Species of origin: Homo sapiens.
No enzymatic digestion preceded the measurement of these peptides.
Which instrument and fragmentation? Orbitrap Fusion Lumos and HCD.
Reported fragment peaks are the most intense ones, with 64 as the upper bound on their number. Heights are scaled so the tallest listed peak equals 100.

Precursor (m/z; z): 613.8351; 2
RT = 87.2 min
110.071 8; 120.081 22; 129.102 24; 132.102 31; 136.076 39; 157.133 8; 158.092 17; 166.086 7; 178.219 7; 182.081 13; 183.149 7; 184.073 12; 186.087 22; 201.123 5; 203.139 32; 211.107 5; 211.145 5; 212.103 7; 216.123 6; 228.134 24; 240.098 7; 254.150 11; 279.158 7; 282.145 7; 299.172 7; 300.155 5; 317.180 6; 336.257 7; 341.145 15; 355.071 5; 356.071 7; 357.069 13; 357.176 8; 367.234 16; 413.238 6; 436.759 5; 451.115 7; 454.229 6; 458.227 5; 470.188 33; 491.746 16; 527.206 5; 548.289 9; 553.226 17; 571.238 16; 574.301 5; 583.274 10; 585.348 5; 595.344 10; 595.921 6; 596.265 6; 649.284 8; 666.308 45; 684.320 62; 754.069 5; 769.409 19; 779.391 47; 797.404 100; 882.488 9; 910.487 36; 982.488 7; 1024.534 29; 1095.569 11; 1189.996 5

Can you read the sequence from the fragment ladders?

In neutral form, the 2+ precursor at m/z 613.8351 has a mass of 1225.656 Da.

y ladder, read from the C-terminal end, beginning with water plus a proton (19.018):
y1 132.102: +113.084 = L/I
y2 203.139: +71.037 = A
y3 317.180: +114.041 = N
Beyond the last y ion, up to the whole peptide (MH+): 909.48 = a stretch of undetermined residues

Reading the b ions from the N-terminus, with a proton (1.007) as the start:
b2 211.145: +210.138 = perhaps L/I + P (order unknown)
b4 454.229: +243.084 = perhaps D + Q, or E + N, or G + W (order unknown)
b5 583.274: +129.045 = E
b6 684.320: +101.046 = T
b7 797.404: +113.084 = L/I
b8 910.487: +113.083 = L/I
b9 1024.534: +114.047 = N
b10 1095.569: +71.035 = A
Difference between MH+ less water and the last b ion: 113.08 = L/I

Putting the steps together: [gap 210.138][gap 243.084]ETLLNAL. This is not a full sequence. Any L could be I.

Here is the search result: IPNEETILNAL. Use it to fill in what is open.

IP accounts for the 210.138 gap (calc. 210.137).
NE accounts for the 243.084 gap (calc. 243.086).
Its calculated mass is 1225.655 Da, and the precursor gives 1225.656.

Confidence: probable
Next best: PNEETILNALL (outside chance)
Annotated peaks (first sequence): 132.102 is y1 +L; 203.139 is y2 +A; 317.180 is y3 +N; 211.145 is b2 +IP; 454.229 is b4 +NE; 583.274 is b5 +E; 684.320 is b6 +T; 797.404 is b7 +I; 910.487 is b8 +L; 1024.534 is b9 +N; 1095.569 is b10 +A; 299.172 is y3-18; 300.155 is y3-17; 413.238 is y4-17; 666.308 is b6-18; 779.391 is b7-18; 183.149 is a2; 769.409 is a7; 882.488 is a8; 158.092 is int. NA-28; 186.087 is int. NA; 212.103 is int. PN; 228.134 is int. LN; 341.145 is int. PNE; 470.188 is int. PNEE; 571.238 is int. PNEET